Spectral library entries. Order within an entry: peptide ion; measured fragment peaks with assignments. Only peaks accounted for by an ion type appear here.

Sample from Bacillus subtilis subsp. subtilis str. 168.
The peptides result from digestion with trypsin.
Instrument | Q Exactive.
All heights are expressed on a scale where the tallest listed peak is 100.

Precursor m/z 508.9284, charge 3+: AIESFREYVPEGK
102.056 4 imm(E)
120.081 15 imm(F)
129.102 27 y(1)-H2O
130.086 10 y(1)-NH3
136.076 7 imm(Y)
147.113 12 y(1)
157.134 100 a(2)
185.129 17 b(2)
186.123 10 y(2)-H2O
187.109 4 y(2)-NH3
197.129 2 int. VP
199.108 7 int. PE-CO
204.135 46 y(2)
215.140 4 int. IE-CO
227.103 9 int. PE
243.135 3 int. IE
284.124 5 int. PEG
315.165 5 y(3)-H2O
333.177 4 y(3)
412.218 6 y(4)-H2O
430.230 39 y(4)
1211.612 5 y(10)
1340.652 11 y(11)
Confidence: high